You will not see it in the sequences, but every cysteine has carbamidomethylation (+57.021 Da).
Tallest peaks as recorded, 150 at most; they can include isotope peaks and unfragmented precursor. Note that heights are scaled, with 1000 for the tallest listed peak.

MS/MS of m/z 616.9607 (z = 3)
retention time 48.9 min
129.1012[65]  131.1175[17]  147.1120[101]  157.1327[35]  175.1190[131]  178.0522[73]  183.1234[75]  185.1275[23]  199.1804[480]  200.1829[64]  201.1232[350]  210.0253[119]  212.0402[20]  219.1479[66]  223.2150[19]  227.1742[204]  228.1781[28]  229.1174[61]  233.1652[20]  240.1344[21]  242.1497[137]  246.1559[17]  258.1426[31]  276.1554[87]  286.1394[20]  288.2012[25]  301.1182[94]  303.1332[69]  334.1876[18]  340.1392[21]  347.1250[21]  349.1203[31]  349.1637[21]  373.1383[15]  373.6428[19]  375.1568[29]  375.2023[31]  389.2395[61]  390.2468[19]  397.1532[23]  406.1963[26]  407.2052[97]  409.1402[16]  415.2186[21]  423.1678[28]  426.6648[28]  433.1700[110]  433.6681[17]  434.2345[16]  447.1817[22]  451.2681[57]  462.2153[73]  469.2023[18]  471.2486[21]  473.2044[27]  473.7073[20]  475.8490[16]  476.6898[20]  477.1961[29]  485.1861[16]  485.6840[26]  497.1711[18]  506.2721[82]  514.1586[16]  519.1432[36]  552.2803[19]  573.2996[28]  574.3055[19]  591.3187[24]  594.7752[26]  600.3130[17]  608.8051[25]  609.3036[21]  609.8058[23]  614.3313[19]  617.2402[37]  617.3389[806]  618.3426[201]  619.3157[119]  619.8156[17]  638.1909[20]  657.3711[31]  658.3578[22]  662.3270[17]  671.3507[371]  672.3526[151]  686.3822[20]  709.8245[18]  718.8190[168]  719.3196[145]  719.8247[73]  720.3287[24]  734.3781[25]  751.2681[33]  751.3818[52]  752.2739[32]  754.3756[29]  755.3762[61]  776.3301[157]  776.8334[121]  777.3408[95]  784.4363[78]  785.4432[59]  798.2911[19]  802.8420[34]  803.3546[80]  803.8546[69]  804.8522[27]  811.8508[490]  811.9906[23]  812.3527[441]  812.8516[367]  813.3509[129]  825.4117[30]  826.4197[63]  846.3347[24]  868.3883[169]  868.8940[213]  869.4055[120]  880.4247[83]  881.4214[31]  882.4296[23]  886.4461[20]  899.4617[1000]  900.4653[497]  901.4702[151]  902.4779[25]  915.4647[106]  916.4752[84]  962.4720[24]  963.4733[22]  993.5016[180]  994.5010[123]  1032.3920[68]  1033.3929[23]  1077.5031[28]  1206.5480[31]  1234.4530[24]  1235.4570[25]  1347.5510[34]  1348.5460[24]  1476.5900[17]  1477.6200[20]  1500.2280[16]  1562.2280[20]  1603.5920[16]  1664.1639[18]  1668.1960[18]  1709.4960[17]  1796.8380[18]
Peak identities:
147.11 y1
276.16 y2
389.24 y3
591.32 y4
754.38 y5
825.41 y6
962.47 y7
1077.50 y8
1206.55 y9
718.82 y11²⁺
776.33 y12²⁺
811.85 y13²⁺
868.39 y14²⁺
227.17 b2
129.10 y1-H2O
258.14 y2-H2O
573.30 y4-H2O
594.78 y9-H2O²⁺
709.82 y11-H2O²⁺
802.84 y13-H2O²⁺
199.18 a2
200.18 a2 isotope
228.18 b2 isotope
390.25 y3 isotope
574.31 y4-H2O isotope
719.32 y11²⁺ isotope
719.82 y11²⁺ 2nd isotope
720.33 y11²⁺ 3rd isotope
776.83 y12²⁺ isotope
777.34 y12²⁺ 2nd isotope
812.35 y13²⁺ isotope
812.85 y13²⁺ 2nd isotope
813.35 y13²⁺ 3rd isotope
868.89 y14²⁺ isotope
963.47 y7 isotope
Candidate: ILADTEEDHAYW[Oxidation]LEK
Est. probability: 90%
Modified residues: oxidation on W12 | Theoretical neutral mass: 1847.8578 Da | Precursor error: +1.4 ppm | Source protein: Bacterial ferritin (bfrA, P24602) | Taxon: Synechocystis sp. | Measured neutral mass: 1847.860 Da

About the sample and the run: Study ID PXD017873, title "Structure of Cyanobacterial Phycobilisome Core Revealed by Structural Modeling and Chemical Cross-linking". Sample from Synechocystis sp. PCC 6803 substr. GT-S. Enzyme used for proteolysis: trypsin. The peptides were measured on Q Exactive HF.